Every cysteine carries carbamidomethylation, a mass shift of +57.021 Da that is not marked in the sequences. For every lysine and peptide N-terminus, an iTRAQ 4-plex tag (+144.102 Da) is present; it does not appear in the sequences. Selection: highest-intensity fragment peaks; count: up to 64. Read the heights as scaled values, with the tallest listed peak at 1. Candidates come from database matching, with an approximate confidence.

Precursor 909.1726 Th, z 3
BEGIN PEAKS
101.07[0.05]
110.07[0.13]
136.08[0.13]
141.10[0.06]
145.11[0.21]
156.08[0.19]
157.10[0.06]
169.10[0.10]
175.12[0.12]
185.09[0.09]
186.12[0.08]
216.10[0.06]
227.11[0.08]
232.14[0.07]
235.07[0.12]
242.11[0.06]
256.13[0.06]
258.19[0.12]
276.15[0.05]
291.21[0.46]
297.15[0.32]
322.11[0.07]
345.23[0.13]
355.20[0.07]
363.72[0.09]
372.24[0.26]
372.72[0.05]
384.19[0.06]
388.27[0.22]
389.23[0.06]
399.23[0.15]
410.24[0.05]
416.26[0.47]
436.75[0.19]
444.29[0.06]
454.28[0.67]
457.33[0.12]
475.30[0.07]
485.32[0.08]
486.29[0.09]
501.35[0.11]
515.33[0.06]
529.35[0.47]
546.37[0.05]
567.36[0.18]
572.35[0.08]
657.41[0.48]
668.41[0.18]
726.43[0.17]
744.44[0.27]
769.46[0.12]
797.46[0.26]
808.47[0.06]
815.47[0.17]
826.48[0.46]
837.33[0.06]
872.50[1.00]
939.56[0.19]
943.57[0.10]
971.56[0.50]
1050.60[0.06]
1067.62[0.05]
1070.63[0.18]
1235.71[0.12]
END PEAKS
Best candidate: ISALQSAGVVVSM[Oxidation]SPAQLGTTIYK 0.99
PTMs: oxidation on M13 | Formula: C115[13C]6H205N29[15N]2O37S | Calculated mass: 2724.4975 Da | Precursor mass error: -0.6 ppm | Explained intensity: 79% | Backbone bonds with an ion: 19 of 23 | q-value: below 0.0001 | Source protein: Succinate--CoA ligase [ADP/GDP-forming] subunit alpha, mitochondrial (Suclg1, Q9WUM5) | Residues: 315-338
Peak annotations:
BEGIN PEAKS
101.07[0.05] (imm Q)
110.07[0.13] (?)
136.08[0.13] (imm Y)
141.10[0.06] (int. PA-CO)
145.11[0.21] (intact tag)
156.08[0.19] (?)
157.10[0.06] (int. GV)
169.10[0.10] (int. PA)
175.12[0.12] (?)
185.09[0.09] (int. SP)
186.12[0.08] (?)
216.10[0.06] (int. QS)
227.11[0.08] (?)
232.14[0.07] (?)
235.07[0.12] (int. SM[Oxidation])
242.11[0.06] (?)
256.13[0.06] (int. SPA)
258.19[0.12] (b(1))
276.15[0.05] (?)
291.21[0.46] (y(1))
297.15[0.32] (int. PAQ)
322.11[0.07] (int. SM[Oxidation]S)
345.23[0.13] (b(2))
355.20[0.07] (?)
363.72[0.09] (?)
372.24[0.26] (?)
372.72[0.05] (?)
384.19[0.06] (int. SPAQ)
388.27[0.22] (a(3))
389.23[0.06] (?)
399.23[0.15] (?)
410.24[0.05] (int. PAQL)
416.26[0.47] (b(3))
436.75[0.19] (?)
444.29[0.06] (?)
454.28[0.67] (y(2))
457.33[0.12] (?)
475.30[0.07] (?)
485.32[0.08] (?)
486.29[0.09] (?)
501.35[0.11] (a(4))
515.33[0.06] (?)
529.35[0.47] (b(4))
546.37[0.05] (?)
567.36[0.18] (y(3))
572.35[0.08] (?)
657.41[0.48] (b(5))
668.41[0.18] (y(4))
726.43[0.17] (b(6)-H2O)
744.44[0.27] (b(6))
769.46[0.12] (y(5))
797.46[0.26] (b(7)-H2O)
808.47[0.06] (y(6)-H2O)
815.47[0.17] (b(7))
826.48[0.46] (y(6))
837.33[0.06] (?)
872.50[1.00] (b(8))
939.56[0.19] (y(7))
943.57[0.10] (a(9))
971.56[0.50] (b(9))
1050.60[0.06] (y(8)-NH3)
1067.62[0.05] (y(8))
1070.63[0.18] (b(10))
1235.71[0.12] (y(10))
END PEAKS

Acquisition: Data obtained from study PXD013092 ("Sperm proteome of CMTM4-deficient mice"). In terms of species, the sample is from Mus musculus. For digestion, trypsin was used. Note that the instrument was Q Exactive.